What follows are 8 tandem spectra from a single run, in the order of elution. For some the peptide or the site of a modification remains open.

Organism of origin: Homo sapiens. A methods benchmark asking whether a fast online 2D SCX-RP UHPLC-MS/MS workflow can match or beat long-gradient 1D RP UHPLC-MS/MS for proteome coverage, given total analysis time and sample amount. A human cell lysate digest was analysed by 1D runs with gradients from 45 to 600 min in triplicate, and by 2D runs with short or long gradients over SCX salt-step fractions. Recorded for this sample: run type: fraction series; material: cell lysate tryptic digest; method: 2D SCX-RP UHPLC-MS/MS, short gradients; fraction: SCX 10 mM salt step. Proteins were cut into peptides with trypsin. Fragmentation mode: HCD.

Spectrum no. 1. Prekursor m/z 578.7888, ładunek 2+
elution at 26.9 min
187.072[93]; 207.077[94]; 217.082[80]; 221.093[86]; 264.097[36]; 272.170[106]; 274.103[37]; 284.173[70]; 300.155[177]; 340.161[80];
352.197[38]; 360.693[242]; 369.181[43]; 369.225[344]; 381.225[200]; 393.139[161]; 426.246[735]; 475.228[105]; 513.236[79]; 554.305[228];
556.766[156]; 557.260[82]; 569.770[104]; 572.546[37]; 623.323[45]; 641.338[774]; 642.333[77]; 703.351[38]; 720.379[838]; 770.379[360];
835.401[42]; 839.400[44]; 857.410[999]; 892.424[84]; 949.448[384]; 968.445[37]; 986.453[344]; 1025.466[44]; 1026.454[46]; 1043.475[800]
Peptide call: LGQ[Deamidated]SESQGPPR
Probability: 0.90
Share of listed intensity explained: 65%; Order taken from the database: P10-R11
Interpreted peaks: [(187.072, "GQ[Deamidated] internal"), (217.082, "Q[Deamidated]S internal"), (272.170, "y2"), (274.103, "GQ[Deamidated]S internal"), (300.155, "b3"), (352.197, "y3-NH3"), (369.225, "y3"), (426.246, "y4"), (513.236, "y10-H2O++"), (554.305, "y5"), (623.323, "y6-H2O"), (641.338, "y6"), (770.379, "y7"), (839.400, "y8-H2O"), (857.410, "y8"), (968.445, "y9-H2O"), (986.453, "y9"), (1025.466, "y10-H2O"), (1026.454, "y10-NH3"), (1043.475, "y10")]

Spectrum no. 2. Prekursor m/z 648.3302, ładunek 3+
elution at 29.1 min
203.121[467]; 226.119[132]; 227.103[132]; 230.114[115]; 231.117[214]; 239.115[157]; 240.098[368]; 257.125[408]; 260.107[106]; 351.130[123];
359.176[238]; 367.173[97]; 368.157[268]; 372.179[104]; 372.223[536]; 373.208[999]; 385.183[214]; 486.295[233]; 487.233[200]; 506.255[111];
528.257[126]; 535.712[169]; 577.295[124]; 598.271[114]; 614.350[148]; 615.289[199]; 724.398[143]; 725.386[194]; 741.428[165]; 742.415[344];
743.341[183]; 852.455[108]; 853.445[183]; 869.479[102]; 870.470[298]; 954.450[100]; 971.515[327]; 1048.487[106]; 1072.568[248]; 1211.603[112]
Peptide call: VMQQQQQTTQQQLPQ[Deamidated]K
Probability: 0.95
Share of listed intensity explained: 65%; Order taken from the database: V1-M2, P14-K16
Interpreted peaks: [(203.121, "a2"), (227.103, "PQ[Deamidated] internal"), (230.114, "QT internal"), (231.117, "b2"), (257.125, "QQ internal"), (260.107, "MQ internal"), (359.176, "b3"), (373.208, "y3"), (385.183, "QQQ internal"), (486.295, "y4"), (487.233, "b4"), (598.271, "b5-NH3"), (614.350, "y5"), (615.289, "b5"), (725.386, "y6-NH3"), (742.415, "y6"), (743.341, "b6"), (853.445, "y7-NH3"), (870.470, "y7"), (954.450, "b8-H2O"), (971.515, "y8"), (1072.568, "y9")]

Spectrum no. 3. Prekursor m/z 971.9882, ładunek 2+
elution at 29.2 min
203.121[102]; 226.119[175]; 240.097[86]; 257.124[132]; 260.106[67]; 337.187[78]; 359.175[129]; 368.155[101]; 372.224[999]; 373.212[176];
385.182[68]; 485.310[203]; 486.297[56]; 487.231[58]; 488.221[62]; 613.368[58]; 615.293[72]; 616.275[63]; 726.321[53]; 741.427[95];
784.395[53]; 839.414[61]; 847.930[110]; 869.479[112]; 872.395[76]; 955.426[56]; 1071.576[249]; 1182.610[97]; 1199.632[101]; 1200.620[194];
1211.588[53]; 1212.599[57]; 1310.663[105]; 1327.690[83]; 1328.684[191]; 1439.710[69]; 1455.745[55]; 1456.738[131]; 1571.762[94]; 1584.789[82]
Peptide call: VMQQQQQ[Deamidated]TTQQQLPQK
Probability: 0.65
Other candidates: VMQQQQ[Deamidated]QTTQQQLPQK, probability 0.25; VMQQQ[Deamidated]QQTTQQQLPQK, probability 0.10
These differ only in where the modification sits.
Interpreted peaks (best match): [(203.121, "a2"), (226.119, "PQ internal"), (257.124, "QQ internal"), (260.106, "MQ internal"), (359.175, "b3"), (372.224, "y3"), (385.182, "QQQ internal"), (485.310, "y4"), (487.231, "b4"), (613.368, "y5"), (615.293, "b5"), (726.321, "b6-NH3"), (741.427, "y6"), (784.395, "y13-NH3++"), (847.930, "y14-H2O++"), (869.479, "y7"), (872.395, "b7"), (955.426, "b8-H2O"), (1071.576, "y9"), (1182.610, "y10-H2O"), (1200.620, "y10"), (1310.663, "y11-H2O"), (1328.684, "y11"), (1439.710, "y12-NH3"), (1456.738, "y12"), (1571.762, "b13"), (1584.789, "y13")]

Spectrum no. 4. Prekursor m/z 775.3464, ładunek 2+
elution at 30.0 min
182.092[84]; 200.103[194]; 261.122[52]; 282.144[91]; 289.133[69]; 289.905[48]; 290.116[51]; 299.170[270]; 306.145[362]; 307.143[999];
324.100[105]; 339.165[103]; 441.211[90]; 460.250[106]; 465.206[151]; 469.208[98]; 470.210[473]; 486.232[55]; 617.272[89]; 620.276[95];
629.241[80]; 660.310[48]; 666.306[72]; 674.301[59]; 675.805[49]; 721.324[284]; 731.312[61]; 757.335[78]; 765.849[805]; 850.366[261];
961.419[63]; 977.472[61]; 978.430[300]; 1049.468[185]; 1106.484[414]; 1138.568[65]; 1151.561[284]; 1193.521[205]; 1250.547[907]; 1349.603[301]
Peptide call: QAVGSGAQETC[Carbamidomethyl]GLDR isolated at M+1
Probability: 0.90
Share of listed intensity explained: 59%; Order taken from the database: Q1-A2, G12-R15
Interpreted peaks: [(182.092, "b2-H2O"), (200.103, "b2"), (282.144, "b3-NH3"), (299.170, "b3"), (339.165, "b4-NH3"), (460.250, "y4"), (617.272, "y12-NH3++"), (620.276, "y5"), (666.306, "y13-H2O++"), (721.324, "y6"), (765.849, "parent-H2O++"), (850.366, "y7"), (961.419, "y8-NH3"), (978.430, "y8"), (1049.468, "y9"), (1106.484, "y10"), (1193.521, "y11"), (1250.547, "y12"), (1349.603, "y13")]

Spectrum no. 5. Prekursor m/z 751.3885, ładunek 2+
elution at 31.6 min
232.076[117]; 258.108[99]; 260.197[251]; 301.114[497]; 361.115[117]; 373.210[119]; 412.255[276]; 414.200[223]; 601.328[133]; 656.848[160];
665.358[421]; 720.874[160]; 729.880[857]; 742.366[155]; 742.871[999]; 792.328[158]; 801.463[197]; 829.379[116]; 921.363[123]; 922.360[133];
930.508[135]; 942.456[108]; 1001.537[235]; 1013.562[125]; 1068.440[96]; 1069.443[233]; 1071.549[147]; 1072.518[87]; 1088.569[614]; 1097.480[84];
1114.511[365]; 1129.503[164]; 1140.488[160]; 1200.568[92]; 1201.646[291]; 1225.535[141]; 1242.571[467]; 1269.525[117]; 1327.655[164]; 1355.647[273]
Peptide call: [Carbamyl]-EQLSAERQEQIK
Probability: 0.99
Share of listed intensity explained: 63%; Order taken from the database: R7-E9
Interpreted peaks: [(258.108, "QE internal"), (260.197, "y2"), (301.114, "b2"), (414.200, "b3"), (601.328, "y10++"), (656.848, "y11-NH3++"), (665.358, "y11++"), (742.871, "parent-NH3++"), (801.463, "y6"), (930.508, "y7"), (1001.537, "y8"), (1071.549, "y9-NH3"), (1088.569, "y9"), (1097.480, "b9-NH3"), (1114.511, "b9"), (1201.646, "y10"), (1225.535, "b10-NH3"), (1242.571, "b10"), (1327.655, "a11"), (1355.647, "b11")]

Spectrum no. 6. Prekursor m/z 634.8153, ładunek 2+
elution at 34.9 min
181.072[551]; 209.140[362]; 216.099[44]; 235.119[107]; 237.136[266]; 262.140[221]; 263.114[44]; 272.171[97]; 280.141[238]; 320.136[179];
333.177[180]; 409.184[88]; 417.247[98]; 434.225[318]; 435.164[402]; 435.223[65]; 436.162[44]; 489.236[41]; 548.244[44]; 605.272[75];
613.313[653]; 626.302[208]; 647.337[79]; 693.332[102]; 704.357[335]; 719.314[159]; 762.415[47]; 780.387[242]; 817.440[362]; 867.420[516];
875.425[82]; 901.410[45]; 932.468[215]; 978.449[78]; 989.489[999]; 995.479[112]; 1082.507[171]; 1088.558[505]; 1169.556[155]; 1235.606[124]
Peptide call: [Carbamyl]-HVGDLGNVTADK
Probability: 0.99
Share of listed intensity explained: 51%; Order taken from the database: N7-V8, D11-K12
Interpreted peaks: [(181.072, "b1"), (262.140, "y2"), (280.141, "b2"), (333.177, "y3"), (434.225, "y4"), (626.302, "parent-NH3++"), (647.337, "y6"), (704.357, "y7"), (719.314, "b7-NH3"), (817.440, "y8"), (932.468, "y9"), (989.489, "y10"), (1088.558, "y11")]

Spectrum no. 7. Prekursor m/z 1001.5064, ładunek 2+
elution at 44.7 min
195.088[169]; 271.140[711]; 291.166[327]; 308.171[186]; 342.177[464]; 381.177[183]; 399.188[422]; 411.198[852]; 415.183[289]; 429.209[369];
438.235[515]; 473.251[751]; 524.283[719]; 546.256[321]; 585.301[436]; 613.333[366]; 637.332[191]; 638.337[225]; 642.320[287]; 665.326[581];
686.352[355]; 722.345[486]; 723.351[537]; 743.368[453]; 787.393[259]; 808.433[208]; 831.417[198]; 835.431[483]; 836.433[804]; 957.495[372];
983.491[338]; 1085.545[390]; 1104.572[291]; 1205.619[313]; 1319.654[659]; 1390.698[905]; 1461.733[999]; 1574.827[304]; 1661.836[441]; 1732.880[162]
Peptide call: [Acetyl]-VQASLAANTFTITGHAETK
Probability: 0.90
Share of listed intensity explained: 34%; Order taken from the database: V1-Q2, T11-I12, H15-K19
Interpreted peaks: [(585.301, "y5"), (642.320, "y6"), (743.368, "y7"), (831.417, "y16++"), (957.495, "y9"), (1104.572, "y10"), (1205.619, "y11"), (1319.654, "y12"), (1390.698, "y13"), (1461.733, "y14"), (1574.827, "y15"), (1661.836, "y16"), (1732.880, "y17")]

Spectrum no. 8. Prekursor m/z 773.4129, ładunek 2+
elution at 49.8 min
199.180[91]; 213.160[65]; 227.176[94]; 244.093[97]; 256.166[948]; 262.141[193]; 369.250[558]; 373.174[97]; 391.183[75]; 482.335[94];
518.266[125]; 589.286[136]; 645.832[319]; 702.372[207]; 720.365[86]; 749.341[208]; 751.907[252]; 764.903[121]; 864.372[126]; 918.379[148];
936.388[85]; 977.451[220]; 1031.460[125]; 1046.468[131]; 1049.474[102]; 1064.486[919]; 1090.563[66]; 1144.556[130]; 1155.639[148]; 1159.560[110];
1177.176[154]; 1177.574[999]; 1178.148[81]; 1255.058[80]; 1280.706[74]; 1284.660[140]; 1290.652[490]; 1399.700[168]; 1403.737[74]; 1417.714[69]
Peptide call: [Carbamyl]-VIILSLDRSDEDK
Probability: 0.99
Share of listed intensity explained: 78%; Order taken from the database: R8-D10
Interpreted peaks: [(199.180, "II-CO internal"), (227.176, "II internal"), (256.166, "b2"), (262.141, "y2"), (369.250, "b3"), (373.174, "y3-H2O"), (391.183, "y3"), (482.335, "b4"), (589.286, "y10++"), (645.832, "y11++"), (702.372, "y12++"), (749.341, "y6"), (764.903, "parent-NH3++"), (864.372, "y7"), (977.451, "y8"), (1046.468, "y9-H2O"), (1064.486, "y9"), (1155.639, "b10"), (1159.560, "y10-H2O"), (1177.574, "y10"), (1290.652, "y11"), (1399.700, "b12"), (1403.737, "y12")]